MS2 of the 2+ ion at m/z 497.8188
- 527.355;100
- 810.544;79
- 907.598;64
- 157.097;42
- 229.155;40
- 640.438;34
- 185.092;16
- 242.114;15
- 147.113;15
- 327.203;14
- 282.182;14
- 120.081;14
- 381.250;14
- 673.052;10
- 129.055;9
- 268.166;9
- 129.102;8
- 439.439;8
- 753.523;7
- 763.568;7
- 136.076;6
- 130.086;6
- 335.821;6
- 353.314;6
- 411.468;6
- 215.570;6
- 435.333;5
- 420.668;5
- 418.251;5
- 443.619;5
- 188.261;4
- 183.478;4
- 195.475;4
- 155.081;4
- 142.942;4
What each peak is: y1 = 147.113, y5 = 527.355, y6 = 640.438, y7 = 753.523, y8 = 810.544, y9 = 907.598, b2 = 185.092, b3 = 242.114, y1-H2O = 129.102, y1-NH3 = 130.086, y2-NH3 = 229.155, a2 = 157.097, int(PG) = 155.081, int(PGI) = 268.166, int(PLA) = 282.182, int(PGII) = 381.250
Candidate sequences:
#1 SPGIIPLAVK, confident, 99%
PTMs: none | Molecular formula: C47H83N11O12 | Precursor error: +0.8 ppm | Intensity explained: 78% | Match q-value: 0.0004 | Precursor neutral mass: 993.623 Da | Stretches of unproven order: P6-V9

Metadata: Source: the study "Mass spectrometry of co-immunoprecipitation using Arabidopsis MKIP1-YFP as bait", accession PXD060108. The material is from Arabidopsis thaliana. Co-immunoprecipitation with anti-YFP beads coupled to shotgun proteomics was used to identify proteins bound to the plastid protein MKIP1 in Arabidopsis lines expressing MKIP1-YFP, with untransformed wild-type (Col-0) plants as controls. Three independent experiments with multiple replicate plants were analysed separately. Conditions of this sample: strain: Col-0; extract: anti-YFP co-immunoprecipitate. Peptides were produced with trypsin as the protease. Note that the instrument was Q Exactive. Processing: isotope clusters collapsed and converted to charge 1; other peaks left as measured.